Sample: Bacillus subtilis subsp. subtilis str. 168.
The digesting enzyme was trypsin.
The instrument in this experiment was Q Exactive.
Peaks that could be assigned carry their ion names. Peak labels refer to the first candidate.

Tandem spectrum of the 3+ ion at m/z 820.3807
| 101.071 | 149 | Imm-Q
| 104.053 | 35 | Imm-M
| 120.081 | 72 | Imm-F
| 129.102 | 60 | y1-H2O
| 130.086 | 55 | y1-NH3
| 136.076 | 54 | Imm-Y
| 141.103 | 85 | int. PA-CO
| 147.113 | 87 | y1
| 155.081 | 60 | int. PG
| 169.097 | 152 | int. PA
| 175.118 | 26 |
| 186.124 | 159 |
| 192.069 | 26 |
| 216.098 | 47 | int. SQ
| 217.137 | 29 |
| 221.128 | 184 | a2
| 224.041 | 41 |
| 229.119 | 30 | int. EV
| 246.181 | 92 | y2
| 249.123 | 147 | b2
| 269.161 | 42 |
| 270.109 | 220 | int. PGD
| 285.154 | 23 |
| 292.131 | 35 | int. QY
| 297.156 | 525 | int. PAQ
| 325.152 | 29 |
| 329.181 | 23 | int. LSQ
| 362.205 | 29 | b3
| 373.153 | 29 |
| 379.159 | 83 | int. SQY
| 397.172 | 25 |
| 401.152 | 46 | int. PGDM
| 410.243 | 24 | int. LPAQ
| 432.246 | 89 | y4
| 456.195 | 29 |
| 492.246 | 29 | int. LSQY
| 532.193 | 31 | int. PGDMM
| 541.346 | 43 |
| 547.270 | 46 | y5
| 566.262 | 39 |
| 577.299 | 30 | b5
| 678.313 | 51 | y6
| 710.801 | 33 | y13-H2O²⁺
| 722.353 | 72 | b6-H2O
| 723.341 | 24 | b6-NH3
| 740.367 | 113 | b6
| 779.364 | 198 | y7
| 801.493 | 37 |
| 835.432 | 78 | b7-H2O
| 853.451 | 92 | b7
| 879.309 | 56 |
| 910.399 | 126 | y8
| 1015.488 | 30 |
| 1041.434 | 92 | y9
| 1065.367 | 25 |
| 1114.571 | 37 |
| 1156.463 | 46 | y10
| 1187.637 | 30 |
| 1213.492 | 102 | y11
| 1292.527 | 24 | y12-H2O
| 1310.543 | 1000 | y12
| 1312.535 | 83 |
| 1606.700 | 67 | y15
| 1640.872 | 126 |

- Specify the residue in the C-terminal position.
  K, that is, lysine.

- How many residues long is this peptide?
  The peptide has 22 residues.

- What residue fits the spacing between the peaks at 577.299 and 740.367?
  The residue mass of tyrosine (Y) is 163.063, which matches the gap of 163.068.

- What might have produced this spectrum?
  TFLSQYLPAQPGDMMTMDGEVK 99%

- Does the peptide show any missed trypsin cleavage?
  None were missed.

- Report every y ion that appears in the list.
  y1, y2, y4, y5, y6, y7, y8, y9, y10, y11, y12 and y15.